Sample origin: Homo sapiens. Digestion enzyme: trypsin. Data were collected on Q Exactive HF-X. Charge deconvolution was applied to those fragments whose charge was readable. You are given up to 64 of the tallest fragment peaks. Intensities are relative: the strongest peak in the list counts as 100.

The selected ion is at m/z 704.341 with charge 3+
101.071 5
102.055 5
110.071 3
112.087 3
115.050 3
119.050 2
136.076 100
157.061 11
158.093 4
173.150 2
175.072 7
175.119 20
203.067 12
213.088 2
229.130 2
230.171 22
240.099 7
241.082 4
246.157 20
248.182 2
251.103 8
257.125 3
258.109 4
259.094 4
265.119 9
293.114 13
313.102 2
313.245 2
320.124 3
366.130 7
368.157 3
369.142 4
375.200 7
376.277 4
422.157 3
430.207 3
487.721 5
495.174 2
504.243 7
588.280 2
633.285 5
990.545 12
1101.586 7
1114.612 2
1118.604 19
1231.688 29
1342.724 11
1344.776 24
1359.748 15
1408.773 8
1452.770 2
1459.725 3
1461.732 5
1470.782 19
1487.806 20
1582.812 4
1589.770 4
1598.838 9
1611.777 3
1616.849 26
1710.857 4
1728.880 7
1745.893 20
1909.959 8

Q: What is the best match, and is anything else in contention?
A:
* SDYEEQQLQK[TMT6plex]EEEAR: 0.99

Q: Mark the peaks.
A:
175.119: y1
246.157: y2
375.200: y3
504.243: y4
633.285: y5
990.545: y6
1118.604: y7
1231.688: y8
1359.748: y9
1487.806: y10
1616.849: y11
1745.893: y12
203.067: b2
366.130: b3
495.174: b4
158.093: y1-17
229.130: y2-17
1101.586: y7-17
1342.724: y9-17
1470.782: y10-17
1598.838: y11-18
1728.880: y12-17
1589.770: b11-18
175.072: a2
240.099: int EQ-18
241.082: int EE-18
257.125: int QQ
258.109: int EQ
259.094: int EE
265.119: int YE-28
293.114: int YE
422.157: int YEE
101.071: imm(Q)
102.055: imm(E)
112.087: imm(R-17)
136.076: imm(Y)
230.171: whole tag